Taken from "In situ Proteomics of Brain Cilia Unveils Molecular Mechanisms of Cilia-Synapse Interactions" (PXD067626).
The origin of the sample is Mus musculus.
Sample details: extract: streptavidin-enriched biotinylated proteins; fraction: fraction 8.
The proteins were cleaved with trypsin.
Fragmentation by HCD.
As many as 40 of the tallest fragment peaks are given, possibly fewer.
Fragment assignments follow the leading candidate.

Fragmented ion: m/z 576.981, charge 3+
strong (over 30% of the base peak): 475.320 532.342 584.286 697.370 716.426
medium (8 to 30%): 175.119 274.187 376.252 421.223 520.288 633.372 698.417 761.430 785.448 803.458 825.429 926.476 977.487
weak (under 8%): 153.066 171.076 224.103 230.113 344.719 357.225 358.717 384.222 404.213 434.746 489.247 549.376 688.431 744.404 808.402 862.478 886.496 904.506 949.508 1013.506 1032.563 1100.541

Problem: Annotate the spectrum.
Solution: y(1) at 175.119; int. TQ at 230.113; y(2) at 274.187; y(3)-CH4SO at 357.225; b(1) at 376.252; y(3) at 421.223; b(2) at 475.320; y(4)-CH4SO at 520.288; b(3) at 532.342; y(4) at 584.286; y(5)-CH4SO at 633.372; a(5) at 688.431; y(5) at 697.370; b(5)-H2O at 698.417; b(5) at 716.426; y(6)-CH4SO at 761.430; b(6)-H2O at 785.448; b(6) at 803.458; y(6)-NH3 at 808.402; y(6) at 825.429; y(7)-CH4SO at 862.478; b(7)-H2O at 886.496; b(7) at 904.506; y(7) at 926.476; y(8)-CH4SO at 949.508; y(8) at 1013.506; b(8) at 1032.563; y(9) at 1100.541

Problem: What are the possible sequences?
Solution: [+304.2071]-AVGPSSTQLYM[+15.9949]VR, probability 99%

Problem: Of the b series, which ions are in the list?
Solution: b1, b2, b3, b5, b6, b7 and b8.

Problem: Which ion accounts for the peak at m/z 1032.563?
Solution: The peak at m/z 1032.563 belongs to b(8), i.e. the first 8 residues (AVGPSSTQ), charge 1+.

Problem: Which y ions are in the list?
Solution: y1, y2, y3, y4, y5, y6, y7, y8 and y9.

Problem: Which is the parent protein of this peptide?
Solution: Cytoplasmic FMR1-interacting protein 1 (Cyfip1, Q7TMB8), residues 551 to 563; number of other genes with the same peptide: 1.